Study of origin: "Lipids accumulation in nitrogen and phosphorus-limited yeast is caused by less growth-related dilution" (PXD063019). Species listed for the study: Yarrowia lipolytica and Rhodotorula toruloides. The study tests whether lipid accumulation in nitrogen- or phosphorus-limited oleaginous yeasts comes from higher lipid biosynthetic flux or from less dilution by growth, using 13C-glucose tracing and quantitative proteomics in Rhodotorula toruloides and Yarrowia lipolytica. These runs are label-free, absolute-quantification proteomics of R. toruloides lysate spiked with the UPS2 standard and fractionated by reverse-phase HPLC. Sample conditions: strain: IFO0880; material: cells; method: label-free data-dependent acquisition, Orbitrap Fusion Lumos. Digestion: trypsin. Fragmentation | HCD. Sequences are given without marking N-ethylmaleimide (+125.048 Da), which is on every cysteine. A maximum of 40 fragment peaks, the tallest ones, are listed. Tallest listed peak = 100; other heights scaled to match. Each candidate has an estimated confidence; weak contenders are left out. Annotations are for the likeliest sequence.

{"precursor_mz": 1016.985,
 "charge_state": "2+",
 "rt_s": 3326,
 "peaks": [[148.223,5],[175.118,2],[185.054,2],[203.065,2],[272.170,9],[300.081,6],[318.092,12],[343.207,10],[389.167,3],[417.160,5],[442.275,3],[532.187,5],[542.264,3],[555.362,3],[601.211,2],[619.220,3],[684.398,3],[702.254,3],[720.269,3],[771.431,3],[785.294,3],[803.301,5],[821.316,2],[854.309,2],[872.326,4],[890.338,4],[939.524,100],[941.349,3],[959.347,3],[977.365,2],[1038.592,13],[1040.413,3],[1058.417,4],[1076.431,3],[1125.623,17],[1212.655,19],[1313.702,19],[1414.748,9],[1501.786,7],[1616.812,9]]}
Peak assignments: 175.118: y1, 185.054: b2-H2O, 203.065: b2, 272.170: y2, 300.081: b3-H2O, 318.092: b3, 343.207: y3, 389.167: a4, 417.160: b4, 442.275: y4, 532.187: b5, 555.362: y5, 601.211: b6-H2O, 619.220: b6, 684.398: y6, 702.254: b7-H2O, 720.269: b7, 771.431: y7, 803.301: b8-H2O, 821.316: b8, 890.338: b9-H2O, 939.524: y9, 977.365: b10-H2O, 1038.592: y10, 1076.431: b11-H2O, 1125.623: y11, 1212.655: y12, 1313.702: y13, 1414.748: y14, 1501.786: y15, 1616.812: y16
Likeliest peptide: DSDVDSTTSSVPASEIVAPR
Chance of being right: 0.99
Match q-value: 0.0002; Protein's organism: Rhodotorula toruloides; Neutral mass: 2031.955 Da; Residues the ladder does not order: D1-S2, P12-A13